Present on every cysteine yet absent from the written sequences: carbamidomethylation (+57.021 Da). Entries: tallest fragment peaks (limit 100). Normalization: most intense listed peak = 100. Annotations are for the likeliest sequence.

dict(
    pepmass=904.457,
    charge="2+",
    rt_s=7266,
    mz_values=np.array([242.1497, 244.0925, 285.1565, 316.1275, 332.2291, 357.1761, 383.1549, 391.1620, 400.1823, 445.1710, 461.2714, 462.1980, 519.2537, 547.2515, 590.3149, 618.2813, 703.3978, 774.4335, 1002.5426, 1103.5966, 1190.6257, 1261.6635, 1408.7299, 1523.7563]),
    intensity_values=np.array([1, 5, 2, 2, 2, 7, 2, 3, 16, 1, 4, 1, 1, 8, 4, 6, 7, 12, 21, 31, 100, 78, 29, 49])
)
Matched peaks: y3 +GKK = 332.2291, y4 +E = 461.2714, y5 +E = 590.3149, y6 +L = 703.3978, y7 +A = 774.4335, y9 +VE = 1002.5426, y10 +T = 1103.5966, y11 +S = 1190.6257, y12 +A = 1261.6635, y13 +F = 1408.7299, y14 +D = 1523.7563, b2 +(+43.01)-LQ = 285.1565, b3 +D = 400.1823, b4 +F = 547.2515, b5 +A = 618.2813, b3-NH3 = 383.1549, a4 = 519.2537, int(QD) = 244.0925, int(QDF) = 391.1620, int(QDFA) = 462.1980
Leading candidate: (+43.01)-LQDFASTVEALEEGKK (75%)
Measured neutral mass: 1806.899 Da

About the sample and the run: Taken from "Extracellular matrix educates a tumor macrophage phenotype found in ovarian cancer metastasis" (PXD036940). Sample from Homo sapiens. Sample conditions: clinical group: ovarian cancer metastasis; extract: ECM enrichment, urea solubilization, trypsin digest. Proteolysis: trypsin. Instrument | Q Exactive.